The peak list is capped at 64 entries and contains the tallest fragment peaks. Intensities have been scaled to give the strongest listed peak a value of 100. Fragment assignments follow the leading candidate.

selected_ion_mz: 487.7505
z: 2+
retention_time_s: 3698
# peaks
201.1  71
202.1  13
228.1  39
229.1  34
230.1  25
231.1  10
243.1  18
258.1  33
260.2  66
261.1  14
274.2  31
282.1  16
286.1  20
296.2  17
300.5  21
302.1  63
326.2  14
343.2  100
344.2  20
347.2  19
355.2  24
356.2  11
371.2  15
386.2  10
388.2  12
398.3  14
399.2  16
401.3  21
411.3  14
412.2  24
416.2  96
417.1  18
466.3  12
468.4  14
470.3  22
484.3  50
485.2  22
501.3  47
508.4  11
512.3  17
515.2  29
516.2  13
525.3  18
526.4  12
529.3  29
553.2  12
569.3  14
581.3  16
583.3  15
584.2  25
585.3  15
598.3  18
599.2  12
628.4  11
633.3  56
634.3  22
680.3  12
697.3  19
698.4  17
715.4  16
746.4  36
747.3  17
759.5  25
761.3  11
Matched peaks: 260.2 y2 +LQ; 347.2 y3 +S; 228.1 b2 +IN; 343.2 b3 +D; 529.3 b4 +W; 628.4 b5 +V; 715.4 b6 +S; 326.2 b3-NH3; 697.3 b6-H2O
Peptide: INDWVSLQ 95%
Modifications: none
Mass error: -0.5 ppm
Order not shown by the fragments: I1-N2, L7-Q8

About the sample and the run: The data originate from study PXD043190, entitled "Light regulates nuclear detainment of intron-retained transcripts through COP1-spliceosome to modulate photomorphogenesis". Sample species: Arabidopsis thaliana. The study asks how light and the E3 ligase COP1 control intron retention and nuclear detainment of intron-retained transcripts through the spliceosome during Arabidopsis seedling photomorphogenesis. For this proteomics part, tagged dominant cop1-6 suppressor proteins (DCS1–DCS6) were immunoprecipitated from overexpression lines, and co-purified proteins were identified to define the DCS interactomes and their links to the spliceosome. Conditions of this sample: genotype: DCS6 overexpression (YFP tag); treatment: immunoprecipitation bait DCS6 (YFP tag). The protease used was trypsin. Instrument: Orbitrap Fusion; fragmentation: HCD. Low-resolution MS/MS; allow 0.5 m/z on fragment masses.